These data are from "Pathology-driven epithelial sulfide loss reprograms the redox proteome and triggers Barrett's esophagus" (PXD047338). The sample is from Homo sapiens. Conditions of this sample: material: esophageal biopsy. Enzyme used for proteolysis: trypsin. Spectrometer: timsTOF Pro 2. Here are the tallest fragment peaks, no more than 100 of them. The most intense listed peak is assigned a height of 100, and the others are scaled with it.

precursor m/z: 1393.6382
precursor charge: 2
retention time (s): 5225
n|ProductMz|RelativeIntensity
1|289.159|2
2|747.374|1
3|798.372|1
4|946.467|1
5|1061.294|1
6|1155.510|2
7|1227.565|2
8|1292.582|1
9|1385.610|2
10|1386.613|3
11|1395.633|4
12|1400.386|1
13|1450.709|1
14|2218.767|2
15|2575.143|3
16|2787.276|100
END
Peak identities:
y3 +GGR: 289.159
y8: 798.372
y11 +GNW: 1155.510
b9: 946.467
Top candidate: VLSAM[Oxidation]INSNDDN[Deamidated]GVLAGNWSGTYTGGR
Confidence in the match: toss-up, 40%
Next best: VLSAM[Oxidation]INSNDDNGVLAGNWSGTYTGGR with an M+1 precursor [long shot, 10%]
The 1 Da shift has two readings: isotope or deamidation.